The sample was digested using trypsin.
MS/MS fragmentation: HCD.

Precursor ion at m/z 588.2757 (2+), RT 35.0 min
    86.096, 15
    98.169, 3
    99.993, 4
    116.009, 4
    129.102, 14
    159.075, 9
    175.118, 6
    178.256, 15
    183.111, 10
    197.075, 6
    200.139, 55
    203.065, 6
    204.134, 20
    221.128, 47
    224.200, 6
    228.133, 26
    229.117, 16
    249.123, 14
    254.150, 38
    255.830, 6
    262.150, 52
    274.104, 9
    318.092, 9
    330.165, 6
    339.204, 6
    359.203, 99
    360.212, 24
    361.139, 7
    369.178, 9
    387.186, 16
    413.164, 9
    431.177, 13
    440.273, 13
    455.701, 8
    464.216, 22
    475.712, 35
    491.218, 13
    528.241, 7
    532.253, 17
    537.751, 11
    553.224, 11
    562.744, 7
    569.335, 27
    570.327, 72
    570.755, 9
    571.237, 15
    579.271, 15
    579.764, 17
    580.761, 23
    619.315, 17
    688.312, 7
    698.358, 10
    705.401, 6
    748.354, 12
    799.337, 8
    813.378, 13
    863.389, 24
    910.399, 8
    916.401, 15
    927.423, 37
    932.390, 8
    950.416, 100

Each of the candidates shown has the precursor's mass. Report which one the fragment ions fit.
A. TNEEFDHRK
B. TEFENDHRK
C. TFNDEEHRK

TFNDEEHRK (C).

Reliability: high
Labelled peaks: y3 = 440.27, y5 = 698.36, y6 = 813.38, y7 = 927.42, y7²⁺ = 464.22, y8²⁺ = 537.75, b2 = 249.12, y1-H2O = 129.10, y7-NH3 = 910.40, y7-NH3²⁺ = 455.70, a2 = 221.13, precursor-H2O²⁺ = 579.27, precursor-NH3²⁺ = 579.76